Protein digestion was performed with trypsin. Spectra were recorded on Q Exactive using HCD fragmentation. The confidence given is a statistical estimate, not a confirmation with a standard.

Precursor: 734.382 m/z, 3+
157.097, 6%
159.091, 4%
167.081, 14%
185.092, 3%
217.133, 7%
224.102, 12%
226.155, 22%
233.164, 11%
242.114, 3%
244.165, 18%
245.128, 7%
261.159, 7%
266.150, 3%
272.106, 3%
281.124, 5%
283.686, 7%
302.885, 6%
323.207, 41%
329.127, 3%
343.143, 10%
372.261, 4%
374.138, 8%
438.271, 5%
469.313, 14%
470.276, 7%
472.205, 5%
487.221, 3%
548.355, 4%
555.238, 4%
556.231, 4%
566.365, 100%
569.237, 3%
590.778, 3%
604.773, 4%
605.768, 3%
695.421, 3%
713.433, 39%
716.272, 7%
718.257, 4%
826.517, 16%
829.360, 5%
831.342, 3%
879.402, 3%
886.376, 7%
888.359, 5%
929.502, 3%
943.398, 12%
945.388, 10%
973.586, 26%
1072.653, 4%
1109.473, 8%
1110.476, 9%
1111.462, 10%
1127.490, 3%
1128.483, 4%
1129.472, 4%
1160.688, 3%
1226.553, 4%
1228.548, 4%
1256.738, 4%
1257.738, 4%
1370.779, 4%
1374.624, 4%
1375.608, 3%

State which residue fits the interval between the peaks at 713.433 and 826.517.
The difference is 113.084, which corresponds to leucine or isoleucine (L/I), residue mass 113.084.

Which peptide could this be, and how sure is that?
C[+57.0215]PAPEFEGGPSVFLFPPKPK
How sure: 90%
Close rivals: none

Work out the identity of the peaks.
[(244.165, "y2"), (372.261, "y3"), (469.313, "y4"), (566.365, "y5"), (283.686, "y5++"), (713.433, "y6"), (826.517, "y7"), (973.586, "y8"), (1072.653, "y9"), (1256.738, "y11"), (1370.779, "y13"), (329.127, "b3"), (831.342, "b7"), (888.359, "b8"), (1375.608, "b13"), (226.155, "y2-H2O"), (157.097, "int. PS-CO"), (167.081, "int. PS-H2O"), (185.092, "int. PS"), (217.133, "int. FP-CO"), (224.102, "int. GPS-H2O"), (233.164, "int. FL-CO"), (242.114, "int. GPS"), (245.128, "int. FP"), (261.159, "int. FL"), (266.150, "int. PAP"), (323.207, "int. PPK"), (470.276, "int. FPPK"), (1257.738, "y11 M+1")]

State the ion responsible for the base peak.
The ion y5 accounts for m/z 566.365: the last 5 residues (PPKPK), charge 1+.

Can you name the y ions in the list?
y2, y3, y4, y5, y6, y7, y8, y9, y11 and y13.